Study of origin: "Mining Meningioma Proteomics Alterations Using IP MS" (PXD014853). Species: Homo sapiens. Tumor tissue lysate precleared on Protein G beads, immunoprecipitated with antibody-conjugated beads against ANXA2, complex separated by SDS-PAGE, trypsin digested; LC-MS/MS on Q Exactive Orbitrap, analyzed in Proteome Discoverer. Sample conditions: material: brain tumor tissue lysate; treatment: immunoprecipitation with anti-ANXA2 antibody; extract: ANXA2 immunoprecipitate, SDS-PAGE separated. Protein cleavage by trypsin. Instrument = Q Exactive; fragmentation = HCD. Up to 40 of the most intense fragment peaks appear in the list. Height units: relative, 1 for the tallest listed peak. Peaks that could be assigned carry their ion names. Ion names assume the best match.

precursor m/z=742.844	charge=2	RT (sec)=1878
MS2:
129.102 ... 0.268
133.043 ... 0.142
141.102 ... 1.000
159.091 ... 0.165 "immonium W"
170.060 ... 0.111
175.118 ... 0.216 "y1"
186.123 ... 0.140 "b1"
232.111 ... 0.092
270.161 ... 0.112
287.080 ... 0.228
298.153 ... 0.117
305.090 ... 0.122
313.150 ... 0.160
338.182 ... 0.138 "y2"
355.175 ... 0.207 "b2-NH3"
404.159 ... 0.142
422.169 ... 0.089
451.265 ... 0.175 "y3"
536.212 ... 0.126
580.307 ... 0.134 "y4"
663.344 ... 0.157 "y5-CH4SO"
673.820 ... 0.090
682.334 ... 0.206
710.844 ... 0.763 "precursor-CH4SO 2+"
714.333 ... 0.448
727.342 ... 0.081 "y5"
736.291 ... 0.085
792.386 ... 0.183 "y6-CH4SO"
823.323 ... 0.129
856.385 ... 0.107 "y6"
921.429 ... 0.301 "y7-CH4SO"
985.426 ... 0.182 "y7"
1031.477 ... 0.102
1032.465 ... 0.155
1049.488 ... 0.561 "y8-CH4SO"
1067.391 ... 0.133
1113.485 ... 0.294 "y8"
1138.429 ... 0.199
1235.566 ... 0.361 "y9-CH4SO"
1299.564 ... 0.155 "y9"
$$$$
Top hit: [+57.0215]-KWQEEM[+15.9949]ELYR [0.80]; K[+57.0215]WQEEM[+15.9949]ELYR [0.10]
Too few site-determining ions to place the modification firmly.
Protein match: Apolipoprotein A-I (APOA1, P02647)
Protein's organism: Homo sapiens
Neutral mass: 1483.673 Da